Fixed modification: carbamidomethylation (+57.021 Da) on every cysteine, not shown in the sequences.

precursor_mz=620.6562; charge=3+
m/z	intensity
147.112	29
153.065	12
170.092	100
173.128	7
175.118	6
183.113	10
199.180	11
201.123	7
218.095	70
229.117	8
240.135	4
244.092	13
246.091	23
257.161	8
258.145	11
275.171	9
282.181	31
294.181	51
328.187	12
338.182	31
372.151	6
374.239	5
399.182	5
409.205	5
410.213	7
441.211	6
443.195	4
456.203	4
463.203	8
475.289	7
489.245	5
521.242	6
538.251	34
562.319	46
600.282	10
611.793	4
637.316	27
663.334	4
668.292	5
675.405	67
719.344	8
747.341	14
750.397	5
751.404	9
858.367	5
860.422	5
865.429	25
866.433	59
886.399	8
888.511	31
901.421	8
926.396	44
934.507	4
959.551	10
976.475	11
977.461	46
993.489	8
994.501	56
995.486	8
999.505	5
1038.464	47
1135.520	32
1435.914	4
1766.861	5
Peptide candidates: {"[Formyl]-ISVMGGEQAANVLSTVQK": "30%", "IS[Formyl]VMGGEQAANVLSTVQK": "25%"}
Measured neutral mass: 1858.947 Da
Labelled peaks, assuming the first:
147.112	29	y1+
153.065	12	unassigned
170.092	100	unassigned
173.128	7	unassigned
175.118	6	unassigned
183.113	10	unassigned
199.180	11	unassigned
201.123	7	a2+
218.095	70	unassigned
229.117	8	b2+
240.135	4	unassigned
244.092	13	GGE internal
246.091	23	MGG internal
257.161	8	y2-H2O+
258.145	11	y2-NH3+
275.171	9	y2+
282.181	31	unassigned
294.181	51	unassigned
328.187	12	b3+
338.182	31	unassigned
372.151	6	GGEQ internal
374.239	5	y3+
399.182	5	unassigned
409.205	5	unassigned
410.213	7	unassigned
441.211	6	b4-H2O+
443.195	4	unassigned
456.203	4	unassigned
463.203	8	unassigned
475.289	7	y4+
489.245	5	unassigned
521.242	6	unassigned
538.251	34	unassigned
562.319	46	y5+
600.282	10	unassigned
611.793	4	unassigned
637.316	27	unassigned
663.334	4	unassigned
668.292	5	unassigned
675.405	67	y6+
719.344	8	unassigned
747.341	14	unassigned
750.397	5	unassigned
751.404	9	unassigned
858.367	5	unassigned
860.422	5	unassigned
865.429	25	unassigned
866.433	59	unassigned
886.399	8	unassigned
888.511	31	y8+
901.421	8	unassigned
926.396	44	unassigned
934.507	4	unassigned
959.551	10	y9+
976.475	11	unassigned
977.461	46	unassigned
993.489	8	unassigned
994.501	56	unassigned
995.486	8	unassigned
999.505	5	unassigned
1038.464	47	unassigned
1135.520	32	unassigned
1435.914	4	unassigned
1766.861	5	unassigned

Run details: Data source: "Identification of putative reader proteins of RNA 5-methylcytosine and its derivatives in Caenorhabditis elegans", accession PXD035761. Organism of origin: Caenorhabditis elegans. Recorded for this sample: material: whole worm lysate, RNA bait pulldown; time: gravid adult; medium: NGM plates with E. coli HB101. Proteolytic enzyme: trypsin. The mass spectrometer was Q Exactive. Fragment peaks have been charge-reduced to 1+ wherever their charge could be determined.